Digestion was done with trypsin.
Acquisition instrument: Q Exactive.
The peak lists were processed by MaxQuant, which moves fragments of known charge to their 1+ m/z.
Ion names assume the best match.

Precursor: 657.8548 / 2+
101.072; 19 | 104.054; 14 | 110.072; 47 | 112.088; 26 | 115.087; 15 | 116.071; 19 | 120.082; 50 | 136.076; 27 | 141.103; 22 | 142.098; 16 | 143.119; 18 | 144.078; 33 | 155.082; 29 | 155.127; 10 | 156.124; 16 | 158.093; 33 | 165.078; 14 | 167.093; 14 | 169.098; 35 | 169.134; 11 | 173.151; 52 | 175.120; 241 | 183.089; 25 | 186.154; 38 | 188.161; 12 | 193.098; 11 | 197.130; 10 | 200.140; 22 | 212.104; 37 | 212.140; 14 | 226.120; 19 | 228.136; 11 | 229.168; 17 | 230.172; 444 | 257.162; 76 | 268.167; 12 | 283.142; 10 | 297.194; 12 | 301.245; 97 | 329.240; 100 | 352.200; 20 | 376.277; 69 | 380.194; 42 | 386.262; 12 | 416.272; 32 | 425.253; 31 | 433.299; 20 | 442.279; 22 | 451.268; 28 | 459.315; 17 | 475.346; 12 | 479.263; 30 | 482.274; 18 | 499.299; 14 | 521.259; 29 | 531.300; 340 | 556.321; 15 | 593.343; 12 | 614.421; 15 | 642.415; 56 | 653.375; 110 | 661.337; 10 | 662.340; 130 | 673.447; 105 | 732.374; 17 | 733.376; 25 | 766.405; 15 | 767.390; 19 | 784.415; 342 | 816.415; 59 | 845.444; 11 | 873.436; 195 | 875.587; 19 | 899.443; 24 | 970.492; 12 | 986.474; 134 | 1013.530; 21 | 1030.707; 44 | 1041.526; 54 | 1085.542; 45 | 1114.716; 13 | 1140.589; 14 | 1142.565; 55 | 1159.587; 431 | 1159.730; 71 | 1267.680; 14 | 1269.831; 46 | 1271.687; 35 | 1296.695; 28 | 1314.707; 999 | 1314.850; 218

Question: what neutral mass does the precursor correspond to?
The value is 1313.695 Da, the product of (m/z − 1.00728) and 2.

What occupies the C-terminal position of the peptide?
Arginine, i.e. R.

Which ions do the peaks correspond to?
175.120  y1 +R
442.279  y4 +PAV
499.299  y5 +G
556.321  y6 +G
653.375  y7 +P
784.415  y8 +M
899.443  y9 +D
986.474  y10 +S
329.240  b1 +[TMT6plex]-V
416.272  b2 +S
531.300  b3 +D
662.340  b4 +M
816.415  b6 +PG
873.436  b7 +G
970.492  b8 +P
1041.526  b9 +A
1140.589  b10 +V
158.093  y1-NH3
257.162  y2-NH3
425.253  y4-NH3
482.274  y5-NH3
767.390  y8-NH3
301.245  a1
845.444  a7
1013.530  a9
1314.707  prec
212.104  int(PGG)
226.120  int(GPA)
268.167  int(PAV)
283.142  int(GGPA)
380.194  int(PGGPA)
479.263  int(PGGPAV)
104.054  M immonium
112.088  R-NH3 immonium
230.172  tag ion

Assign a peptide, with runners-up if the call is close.
[TMT6plex]-VSDMPGGPAVR (confidence 99%)

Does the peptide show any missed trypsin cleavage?
Missed cleavages: none.

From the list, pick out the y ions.
y1, y4, y5, y6, y7, y8, y9 and y10.

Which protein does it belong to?
Cytochrome c oxidase subunit 2 (ctaC, Q0KES8), residues 26 to 36.